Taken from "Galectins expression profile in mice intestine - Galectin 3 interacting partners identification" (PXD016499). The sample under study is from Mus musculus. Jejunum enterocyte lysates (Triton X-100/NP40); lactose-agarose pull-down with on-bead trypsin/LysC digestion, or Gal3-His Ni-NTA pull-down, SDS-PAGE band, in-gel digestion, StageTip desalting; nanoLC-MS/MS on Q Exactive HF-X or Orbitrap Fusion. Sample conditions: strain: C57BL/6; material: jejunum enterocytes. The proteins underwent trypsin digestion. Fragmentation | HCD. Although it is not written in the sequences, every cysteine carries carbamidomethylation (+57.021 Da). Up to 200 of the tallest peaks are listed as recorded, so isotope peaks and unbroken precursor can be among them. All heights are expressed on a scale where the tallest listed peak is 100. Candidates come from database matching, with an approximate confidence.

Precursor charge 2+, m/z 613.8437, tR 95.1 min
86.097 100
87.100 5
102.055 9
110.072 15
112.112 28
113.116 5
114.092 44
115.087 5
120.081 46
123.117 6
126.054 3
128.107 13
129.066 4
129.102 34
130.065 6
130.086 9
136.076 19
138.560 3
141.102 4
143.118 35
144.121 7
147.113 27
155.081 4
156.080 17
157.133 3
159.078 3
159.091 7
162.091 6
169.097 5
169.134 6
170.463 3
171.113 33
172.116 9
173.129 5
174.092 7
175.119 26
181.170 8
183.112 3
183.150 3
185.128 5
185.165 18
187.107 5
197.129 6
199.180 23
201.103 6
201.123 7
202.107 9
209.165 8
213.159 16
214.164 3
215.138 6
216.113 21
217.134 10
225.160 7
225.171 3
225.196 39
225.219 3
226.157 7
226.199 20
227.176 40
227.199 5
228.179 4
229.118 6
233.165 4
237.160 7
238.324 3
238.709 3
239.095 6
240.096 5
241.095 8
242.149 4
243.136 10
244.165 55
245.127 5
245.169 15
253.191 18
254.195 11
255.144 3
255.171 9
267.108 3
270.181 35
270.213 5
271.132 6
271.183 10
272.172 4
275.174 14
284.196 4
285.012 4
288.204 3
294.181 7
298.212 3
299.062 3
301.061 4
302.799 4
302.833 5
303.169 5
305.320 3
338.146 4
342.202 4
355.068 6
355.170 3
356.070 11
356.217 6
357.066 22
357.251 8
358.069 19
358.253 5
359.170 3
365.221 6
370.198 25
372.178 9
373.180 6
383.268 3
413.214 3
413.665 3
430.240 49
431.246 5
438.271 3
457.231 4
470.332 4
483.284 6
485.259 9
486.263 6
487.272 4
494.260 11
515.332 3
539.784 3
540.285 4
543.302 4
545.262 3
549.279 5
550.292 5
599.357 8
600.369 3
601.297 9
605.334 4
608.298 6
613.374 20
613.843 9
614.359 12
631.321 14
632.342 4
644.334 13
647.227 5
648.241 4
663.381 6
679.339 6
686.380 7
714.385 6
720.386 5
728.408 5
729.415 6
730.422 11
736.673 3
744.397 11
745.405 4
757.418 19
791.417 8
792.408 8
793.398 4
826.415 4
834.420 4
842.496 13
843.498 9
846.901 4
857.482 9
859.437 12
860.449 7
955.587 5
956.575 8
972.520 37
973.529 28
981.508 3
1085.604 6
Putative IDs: {"(+42.01)-VLDLLHEAFK": "fairly confident, 85%"}
Modifications: acetylation on the N-terminus; Precursor error: +1.8 ppm; Intensity explained: 30%; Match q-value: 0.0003; Organism: Mus musculus; Observed mass: 1225.673 Da; Stretches of unproven order: none
Interpreted peaks:
immonium L/I	86.097
immonium F	120.081
a1	114.092
a2	227.176
y8	972.520
y1-H2O	129.102
y8 M+1	973.529
y1	147.113
b3	370.198
immonium H	110.072
y5	631.321
y6	744.397
y4	494.260
y1-NH3	130.086
immonium E	102.055
prec 2+	613.843
y7	857.482
b2	255.171
y2	294.181
b2-H2O	237.160
b4	483.284
y3	365.221
y9	1085.604
immonium L/I M+1	87.100
prec-NH3 2+	605.334
a2 M+1	228.179
a3	342.202
int(HEA)	338.146
y9 2+	543.302
y6 M+1	745.405